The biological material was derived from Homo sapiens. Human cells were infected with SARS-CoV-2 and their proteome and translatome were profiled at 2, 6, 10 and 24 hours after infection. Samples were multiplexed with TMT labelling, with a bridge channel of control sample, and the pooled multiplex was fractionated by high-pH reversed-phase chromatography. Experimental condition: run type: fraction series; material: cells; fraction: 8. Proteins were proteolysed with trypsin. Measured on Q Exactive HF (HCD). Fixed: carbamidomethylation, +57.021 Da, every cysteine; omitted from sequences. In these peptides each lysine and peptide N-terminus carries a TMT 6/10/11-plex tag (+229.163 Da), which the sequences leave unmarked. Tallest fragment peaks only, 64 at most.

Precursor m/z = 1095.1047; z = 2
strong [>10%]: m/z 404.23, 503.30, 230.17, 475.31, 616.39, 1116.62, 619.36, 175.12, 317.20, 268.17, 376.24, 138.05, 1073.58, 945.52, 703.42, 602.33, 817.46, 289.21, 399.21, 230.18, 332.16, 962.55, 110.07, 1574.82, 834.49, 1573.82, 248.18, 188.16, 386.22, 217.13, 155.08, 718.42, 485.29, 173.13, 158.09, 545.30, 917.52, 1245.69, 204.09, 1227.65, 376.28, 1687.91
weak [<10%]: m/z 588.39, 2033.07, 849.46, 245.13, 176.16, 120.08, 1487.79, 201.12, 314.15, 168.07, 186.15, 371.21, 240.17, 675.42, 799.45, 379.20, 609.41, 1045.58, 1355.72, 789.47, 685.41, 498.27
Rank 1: SSVLSNQQPGLMVPFSLR (very strong)
Modifications: only the fixed ones
Molecular formula: C94[13C]4H162N25[15N]O28S
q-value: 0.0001
Protein's organism: Homo sapiens
Observed mass: 2188.195 Da
Residues the ladder does not order: P9-G10, P14-L17
Labelled peaks:
* 120.08 = imm(F)
* 155.08 = PG internal
* 158.09 = y1-NH3+
* 173.13 = LS-CO internal
* 175.12 = y1+
* 201.12 = LS internal
* 217.13 = PF-CO internal
* 230.17 = whole tag
* 245.13 = PF internal
* 268.17 = PGL internal
* 289.21 = a1+
* 314.15 = PFS-H2O internal
* 317.20 = b1+
* 332.16 = PFS internal
* 376.24 = a2+
* 386.22 = b2-H2O+
* 399.21 = PGLM internal
* 404.23 = b2+
* 475.31 = a3+
* 485.29 = b3-H2O+
* 498.27 = PGLMV internal
* 503.30 = b3+
* 588.39 = a4+
* 602.33 = y5-NH3+
* 616.39 = b4+
* 619.36 = y5+
* 675.42 = a5+
* 685.41 = b5-H2O+
* 703.42 = b5+
* 718.42 = y6+
* 789.47 = a6+
* 799.45 = b6-H2O+
* 817.46 = b6+
* 849.46 = y7+
* 917.52 = a7+
* 945.52 = b7+
* 962.55 = y8+
* 1045.58 = a8+
* 1073.58 = b8+
* 1116.62 = y10+
* 1227.65 = b10+
* 1355.72 = y12-NH3+
* 1573.82 = y14+
* 1574.82 = y14+ isotope